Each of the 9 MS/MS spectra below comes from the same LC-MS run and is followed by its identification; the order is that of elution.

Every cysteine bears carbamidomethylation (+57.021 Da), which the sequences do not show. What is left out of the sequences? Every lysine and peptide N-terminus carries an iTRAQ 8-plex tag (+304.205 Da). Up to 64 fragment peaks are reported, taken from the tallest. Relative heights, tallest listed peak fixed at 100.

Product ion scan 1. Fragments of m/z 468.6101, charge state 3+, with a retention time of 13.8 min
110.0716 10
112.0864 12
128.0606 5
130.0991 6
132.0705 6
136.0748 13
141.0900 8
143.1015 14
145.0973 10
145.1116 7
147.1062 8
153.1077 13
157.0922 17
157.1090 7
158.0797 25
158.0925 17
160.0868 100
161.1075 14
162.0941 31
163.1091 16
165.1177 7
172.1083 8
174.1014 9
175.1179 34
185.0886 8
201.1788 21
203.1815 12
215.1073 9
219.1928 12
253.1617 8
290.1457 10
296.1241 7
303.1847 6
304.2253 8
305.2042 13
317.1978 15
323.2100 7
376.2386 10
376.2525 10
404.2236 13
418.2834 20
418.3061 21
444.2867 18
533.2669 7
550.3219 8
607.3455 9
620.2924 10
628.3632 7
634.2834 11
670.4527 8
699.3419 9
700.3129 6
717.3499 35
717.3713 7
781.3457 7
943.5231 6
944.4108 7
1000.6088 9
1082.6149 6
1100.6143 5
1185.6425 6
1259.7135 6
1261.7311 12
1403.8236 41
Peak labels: 175.12 y(1) +R | 404.22 y(4) +TAG | 533.27 y(5) +E | 620.29 y(6) +S | 717.35 y(7) +P | 1000.61 b(6) | 157.11 y(1)-18 | 158.09 y(1)-17 | 699.34 y(7)-18 | 700.31 y(7)-17 | 670.45 b(3)-17 | 1403.82 parent | 112.09 imm R-17
Proposed sequence: IIRPSETAGR, 0.99
Precursor error: -8.1 ppm; Species: Mus musculus

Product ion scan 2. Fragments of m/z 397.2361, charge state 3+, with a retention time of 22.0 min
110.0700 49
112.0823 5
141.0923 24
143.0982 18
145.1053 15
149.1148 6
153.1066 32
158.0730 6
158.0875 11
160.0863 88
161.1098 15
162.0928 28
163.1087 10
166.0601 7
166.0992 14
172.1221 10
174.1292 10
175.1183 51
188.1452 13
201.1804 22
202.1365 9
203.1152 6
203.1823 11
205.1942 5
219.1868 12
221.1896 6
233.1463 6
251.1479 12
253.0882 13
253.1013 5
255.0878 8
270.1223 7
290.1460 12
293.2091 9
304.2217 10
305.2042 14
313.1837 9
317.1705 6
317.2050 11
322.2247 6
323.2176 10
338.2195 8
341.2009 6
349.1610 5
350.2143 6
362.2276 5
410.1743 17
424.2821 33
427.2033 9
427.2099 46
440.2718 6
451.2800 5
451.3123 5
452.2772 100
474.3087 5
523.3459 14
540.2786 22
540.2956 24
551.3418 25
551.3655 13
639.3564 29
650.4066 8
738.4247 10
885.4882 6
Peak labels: 175.12 y(1) +R | 290.15 y(2) +D | 427.20 y(3) +H | 540.30 y(4) +I | 639.36 y(5) +V | 738.42 y(6) +V | 452.28 b(1) +F | 551.34 b(2) +V | 650.41 b(3) +V | 410.17 y(3)-17 | 424.28 a(1) | 523.35 a(2) | 110.07 imm H
Proposed sequence: FVVIHDR, 0.99
Precursor error: -4.8 ppm; Species: Mus musculus

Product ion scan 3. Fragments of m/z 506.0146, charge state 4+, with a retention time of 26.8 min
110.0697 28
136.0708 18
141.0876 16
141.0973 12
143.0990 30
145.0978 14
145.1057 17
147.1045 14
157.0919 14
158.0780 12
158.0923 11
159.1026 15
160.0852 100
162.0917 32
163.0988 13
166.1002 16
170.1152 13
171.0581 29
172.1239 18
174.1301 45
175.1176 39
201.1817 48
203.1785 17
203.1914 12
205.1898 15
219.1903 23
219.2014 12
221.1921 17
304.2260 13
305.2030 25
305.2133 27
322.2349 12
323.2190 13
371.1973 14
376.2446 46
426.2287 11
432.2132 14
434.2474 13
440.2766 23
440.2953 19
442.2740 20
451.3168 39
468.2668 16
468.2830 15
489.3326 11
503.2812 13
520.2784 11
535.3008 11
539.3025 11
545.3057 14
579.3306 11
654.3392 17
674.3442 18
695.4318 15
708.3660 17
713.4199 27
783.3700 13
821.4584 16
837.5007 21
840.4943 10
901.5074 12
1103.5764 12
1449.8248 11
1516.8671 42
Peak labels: 175.12 y(1) +R | 442.27 y(4) +GLP | 579.33 y(5) +H | 376.24 b(1) +A | 158.09 y(1)-17 | 110.07 imm H
Proposed sequence: AAMLGQEDPPQHGLPR, 0.90
Precursor error: -8.6 ppm; Species: Mus musculus

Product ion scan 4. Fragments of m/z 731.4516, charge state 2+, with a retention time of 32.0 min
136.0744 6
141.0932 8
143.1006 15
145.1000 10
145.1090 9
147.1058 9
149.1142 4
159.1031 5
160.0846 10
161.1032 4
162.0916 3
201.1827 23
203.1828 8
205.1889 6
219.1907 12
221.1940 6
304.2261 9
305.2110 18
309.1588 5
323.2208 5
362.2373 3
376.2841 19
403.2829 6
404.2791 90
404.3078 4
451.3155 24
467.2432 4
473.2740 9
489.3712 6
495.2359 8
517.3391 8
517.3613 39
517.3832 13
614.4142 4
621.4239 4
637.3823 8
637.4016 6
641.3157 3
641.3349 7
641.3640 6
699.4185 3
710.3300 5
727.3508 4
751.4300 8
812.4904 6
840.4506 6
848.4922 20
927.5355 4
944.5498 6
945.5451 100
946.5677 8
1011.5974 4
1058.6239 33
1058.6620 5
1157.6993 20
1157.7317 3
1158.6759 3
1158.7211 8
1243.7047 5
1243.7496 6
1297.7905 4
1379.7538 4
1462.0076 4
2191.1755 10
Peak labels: 451.32 y(1) +K | 637.40 y(2) +W | 751.43 y(3) +N | 848.49 y(4) +P | 945.55 y(5) +P | 473.27 y(5)(2+) | 1058.62 y(6) +L | 404.28 b(1) +V | 517.36 b(2) +L | 614.41 b(3) +P | 1011.60 b(6) +PNW | 376.28 a(1) | 489.37 a(2) | 495.24 internal-PPNW | 305.21 tag ion
Proposed sequence: VLPPNWK, 0.95
Precursor error: -5.4 ppm

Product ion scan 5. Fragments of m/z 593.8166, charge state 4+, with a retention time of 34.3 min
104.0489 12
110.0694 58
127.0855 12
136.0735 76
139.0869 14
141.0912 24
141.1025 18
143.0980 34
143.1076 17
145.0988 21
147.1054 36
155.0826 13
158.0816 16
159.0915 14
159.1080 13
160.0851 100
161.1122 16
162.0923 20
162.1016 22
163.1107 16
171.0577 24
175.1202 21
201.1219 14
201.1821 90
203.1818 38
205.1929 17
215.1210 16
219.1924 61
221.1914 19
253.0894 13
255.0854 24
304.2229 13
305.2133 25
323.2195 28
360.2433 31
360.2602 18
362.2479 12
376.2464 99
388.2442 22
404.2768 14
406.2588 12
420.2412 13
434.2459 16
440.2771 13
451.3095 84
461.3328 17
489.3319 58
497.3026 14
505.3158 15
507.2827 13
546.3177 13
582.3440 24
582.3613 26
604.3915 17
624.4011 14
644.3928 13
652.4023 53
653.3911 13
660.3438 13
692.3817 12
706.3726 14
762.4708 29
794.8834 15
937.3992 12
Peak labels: 451.31 y(1) +K | 582.36 y(2) +M | 653.39 y(3) +A | 376.25 b(1) +A | 489.33 b(2) +I | 652.40 b(3) +Y | 660.34 b(9)(2+) | 794.88 b(12)-18(2+) | 461.33 a(2) | 624.40 a(3) | 110.07 imm H | 136.07 imm Y | 305.21 tag ion
Proposed sequence: AIYPFDGHNEGTLAMK, 0.90
Precursor error: -3.5 ppm; Species: Mus musculus

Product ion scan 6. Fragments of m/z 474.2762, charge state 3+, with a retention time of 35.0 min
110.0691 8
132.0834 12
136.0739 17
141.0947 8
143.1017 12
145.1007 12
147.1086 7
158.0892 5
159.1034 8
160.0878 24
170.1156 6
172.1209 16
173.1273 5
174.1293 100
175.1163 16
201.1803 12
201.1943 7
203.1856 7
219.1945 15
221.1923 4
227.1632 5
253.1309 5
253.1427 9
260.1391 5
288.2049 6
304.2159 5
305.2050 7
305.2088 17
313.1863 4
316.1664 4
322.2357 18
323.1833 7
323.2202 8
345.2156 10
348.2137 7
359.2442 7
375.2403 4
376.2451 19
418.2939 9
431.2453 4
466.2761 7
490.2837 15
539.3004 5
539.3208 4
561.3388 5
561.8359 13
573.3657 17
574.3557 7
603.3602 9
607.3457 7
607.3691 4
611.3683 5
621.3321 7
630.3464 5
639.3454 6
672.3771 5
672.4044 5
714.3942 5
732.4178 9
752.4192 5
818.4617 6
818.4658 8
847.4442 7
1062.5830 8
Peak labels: 175.12 y(1) +R | 288.20 y(2) +L | 359.24 y(3) +A | 490.28 y(4) +M | 603.36 y(5) +I | 732.42 y(6) +E | 847.44 y(7) +D | 418.29 b(1) +L | 345.22 b(3)(2+) +RD | 818.47 b(4) +E | 466.28 b(5)(2+) +I | 1062.58 b(6) +M | 714.39 y(6)-18 | 672.40 b(3)-17
Proposed sequence: LRDEIMALR, 0.99
Precursor error: -7.5 ppm; Species: Mus musculus

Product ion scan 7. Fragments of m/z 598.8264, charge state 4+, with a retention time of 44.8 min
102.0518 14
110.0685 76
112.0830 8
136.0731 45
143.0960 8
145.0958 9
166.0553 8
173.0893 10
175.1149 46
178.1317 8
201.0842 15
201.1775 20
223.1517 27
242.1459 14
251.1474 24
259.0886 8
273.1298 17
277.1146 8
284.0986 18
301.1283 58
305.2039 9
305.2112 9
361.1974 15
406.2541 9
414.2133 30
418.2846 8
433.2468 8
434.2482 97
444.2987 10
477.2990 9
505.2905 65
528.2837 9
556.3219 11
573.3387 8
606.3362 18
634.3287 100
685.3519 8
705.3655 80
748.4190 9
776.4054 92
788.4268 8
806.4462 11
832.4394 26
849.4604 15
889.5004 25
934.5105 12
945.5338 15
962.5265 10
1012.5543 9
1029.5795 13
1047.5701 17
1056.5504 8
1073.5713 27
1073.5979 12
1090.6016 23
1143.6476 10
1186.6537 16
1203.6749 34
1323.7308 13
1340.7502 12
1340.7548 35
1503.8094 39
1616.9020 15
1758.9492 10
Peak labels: 175.11 y(1) +R | 444.30 y(3) +LR | 573.34 y(4) +E | 849.46 y(6) +FE | 962.53 y(7) +L | 1090.60 y(8) +Q | 1203.67 y(9) +L | 1340.75 y(10) +H | 1503.81 y(11) +Y | 1616.90 y(12) +I | 1758.95 y(14) +AA | 434.25 b(1) +E | 505.29 b(2) +A | 634.33 b(3) +E | 705.37 b(4) +A | 776.41 b(5) +A | 889.50 b(6) +I | 556.32 y(4)-17 | 685.35 y(5)-17 | 832.44 y(6)-17 | 945.53 y(7)-17 | 1073.57 y(8)-17 | 1186.65 y(9)-17 | 1323.73 y(10)-17 | 406.25 a(1) | 477.30 a(2) | 606.34 a(3) | 173.09 internal-AE-28 | 201.08 internal-AE | 223.15 internal-HL-28 | 251.15 internal-HL | 259.09 internal-EE | 277.11 internal-FE | 301.13 internal-YH | 414.21 internal-IYH | 110.07 imm H | 136.07 imm Y | 305.21 tag ion
Proposed sequence: EAEAAIYHLQLFEELRR, 0.99
Precursor error: -3.7 ppm; Species: Mus musculus

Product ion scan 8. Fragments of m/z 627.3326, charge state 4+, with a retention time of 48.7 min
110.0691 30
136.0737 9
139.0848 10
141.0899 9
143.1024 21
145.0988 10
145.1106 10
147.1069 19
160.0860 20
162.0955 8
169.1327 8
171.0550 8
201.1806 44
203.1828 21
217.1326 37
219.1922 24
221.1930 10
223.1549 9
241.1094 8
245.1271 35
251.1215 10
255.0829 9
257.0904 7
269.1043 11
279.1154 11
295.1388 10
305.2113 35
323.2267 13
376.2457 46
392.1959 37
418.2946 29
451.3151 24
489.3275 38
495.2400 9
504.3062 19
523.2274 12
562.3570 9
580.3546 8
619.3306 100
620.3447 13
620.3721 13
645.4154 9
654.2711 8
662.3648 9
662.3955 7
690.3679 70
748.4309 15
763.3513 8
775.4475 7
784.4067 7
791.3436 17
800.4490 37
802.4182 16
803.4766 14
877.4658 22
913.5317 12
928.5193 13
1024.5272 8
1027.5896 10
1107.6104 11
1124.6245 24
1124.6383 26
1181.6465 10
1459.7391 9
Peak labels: 451.32 y(1) +K | 580.35 y(2) +E | 800.45 y(4) +GY | 913.53 y(5) +L | 1181.65 y(7) +MH | 1459.74 y(9) +FM | 376.25 b(1) +A | 504.31 b(2) +Q | 619.33 b(3) +D | 690.37 b(4) +A | 562.36 y(2)-18 | 392.20 internal-PFF | 654.27 internal-PFFMM | 110.07 imm H | 136.07 imm Y | 305.21 tag ion
Proposed sequence: AQDALPFFMMHLGYEK, 0.99
Precursor error: +0.1 ppm; Species: Mus musculus

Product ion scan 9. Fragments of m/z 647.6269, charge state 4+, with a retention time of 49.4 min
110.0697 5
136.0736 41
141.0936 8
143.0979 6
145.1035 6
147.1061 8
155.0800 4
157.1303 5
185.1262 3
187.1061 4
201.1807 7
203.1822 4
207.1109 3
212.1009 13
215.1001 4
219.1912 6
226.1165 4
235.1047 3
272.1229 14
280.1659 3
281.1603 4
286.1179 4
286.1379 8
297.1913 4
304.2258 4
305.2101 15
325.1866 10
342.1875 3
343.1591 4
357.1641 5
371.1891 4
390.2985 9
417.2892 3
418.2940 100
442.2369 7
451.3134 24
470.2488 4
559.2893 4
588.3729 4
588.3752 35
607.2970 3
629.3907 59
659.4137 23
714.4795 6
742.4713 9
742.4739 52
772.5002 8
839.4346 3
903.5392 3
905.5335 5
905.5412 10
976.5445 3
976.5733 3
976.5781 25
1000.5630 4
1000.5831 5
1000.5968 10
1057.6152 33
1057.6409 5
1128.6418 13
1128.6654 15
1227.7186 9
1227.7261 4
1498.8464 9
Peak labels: 451.31 y(1) +K | 588.38 y(2) +H | 659.41 y(3) +A | 772.50 y(4) +L | 903.54 y(5) +M | 1000.60 y(6) +P | 1057.62 y(7) +G | 1128.64 y(8) +A | 1227.72 y(9) +V | 1498.85 y(12) +GDV | 418.29 b(1) +I | 629.39 b(3) +PN | 742.47 b(4) +I | 905.54 b(5) +Y | 976.58 b(6) +A | 1128.67 b(8)-18 | 390.30 a(1) | 714.48 a(4) | 155.08 internal-GP | 212.10 internal-PN | 226.12 internal-AGP | 272.12 internal-GDV | 286.14 internal-IGD | 325.19 internal-PNI | 342.19 internal-PML | 559.29 internal-PNIYA | 110.07 imm H | 136.07 imm Y | 305.21 tag ion
Proposed sequence: IPNIYAIGDVVAGPMLAHK, 0.99
Precursor error: -1.2 ppm; Species: Mus musculus

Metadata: This one is from Mus musculus. Sample details: material: cultured fibroblast cells; time: 24 h treatment; medium: DMEM with 10% fetal bovine serum; mixed in run: normal NIH-3T3 and Ras-transformed NIH-3T3 cells treated with vehicle (DMSO), geldanamycin, PU-H71 or pochoxime A. Peptides were generated by digestion with trypsin. Recorded on TripleTOF 5600.